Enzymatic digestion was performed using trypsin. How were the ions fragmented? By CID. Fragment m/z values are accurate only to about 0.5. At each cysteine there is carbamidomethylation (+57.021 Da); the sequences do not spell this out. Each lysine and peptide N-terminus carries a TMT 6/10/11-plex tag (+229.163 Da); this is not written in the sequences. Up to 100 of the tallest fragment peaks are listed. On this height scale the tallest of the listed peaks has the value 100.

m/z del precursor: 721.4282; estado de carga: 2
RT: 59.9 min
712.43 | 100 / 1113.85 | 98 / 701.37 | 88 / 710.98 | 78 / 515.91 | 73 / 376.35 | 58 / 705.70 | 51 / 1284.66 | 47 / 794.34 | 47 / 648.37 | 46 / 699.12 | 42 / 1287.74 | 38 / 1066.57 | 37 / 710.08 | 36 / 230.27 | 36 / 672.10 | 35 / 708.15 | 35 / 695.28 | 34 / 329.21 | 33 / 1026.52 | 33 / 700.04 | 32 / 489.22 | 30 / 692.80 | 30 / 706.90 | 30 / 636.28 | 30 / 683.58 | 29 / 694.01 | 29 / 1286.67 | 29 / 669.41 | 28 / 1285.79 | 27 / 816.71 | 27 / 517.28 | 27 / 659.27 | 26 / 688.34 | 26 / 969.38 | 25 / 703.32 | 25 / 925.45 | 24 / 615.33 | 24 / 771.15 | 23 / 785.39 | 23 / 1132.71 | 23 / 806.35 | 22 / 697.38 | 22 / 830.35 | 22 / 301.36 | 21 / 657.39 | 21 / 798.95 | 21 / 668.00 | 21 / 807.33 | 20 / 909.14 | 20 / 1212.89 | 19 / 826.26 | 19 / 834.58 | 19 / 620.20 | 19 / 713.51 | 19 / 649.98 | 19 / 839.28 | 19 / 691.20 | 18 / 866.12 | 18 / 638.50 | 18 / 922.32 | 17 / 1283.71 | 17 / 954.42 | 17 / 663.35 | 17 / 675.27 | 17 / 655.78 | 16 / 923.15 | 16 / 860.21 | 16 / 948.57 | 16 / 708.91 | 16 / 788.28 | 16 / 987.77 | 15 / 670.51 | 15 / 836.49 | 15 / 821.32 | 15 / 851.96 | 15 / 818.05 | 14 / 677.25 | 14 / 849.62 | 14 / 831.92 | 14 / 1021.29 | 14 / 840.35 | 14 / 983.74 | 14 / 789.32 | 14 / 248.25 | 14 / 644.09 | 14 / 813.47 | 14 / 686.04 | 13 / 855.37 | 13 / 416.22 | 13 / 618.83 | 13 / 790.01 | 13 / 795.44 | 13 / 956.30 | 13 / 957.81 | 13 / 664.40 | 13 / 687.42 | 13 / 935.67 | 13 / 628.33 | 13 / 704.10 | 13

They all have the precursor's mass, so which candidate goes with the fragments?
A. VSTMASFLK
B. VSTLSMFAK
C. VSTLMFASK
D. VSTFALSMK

Option: A; peptide: VSTMASFLK. Counting the matched b and y ions gives 13 for A, 8 for B, 8 for C and 10 for D.

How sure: 0.99
Assigned peaks:
712.43  parent-18^2
1113.85  y8
701.37  b5-18
376.35  y1
794.34  y5
648.37  b4
1066.57  b8
329.21  b1
1026.52  y7
489.22  y2 or a3
636.28  y3
517.28  b3
925.45  y6
806.35  b6
301.36  a1
416.22  b2
795.44  y5 M+1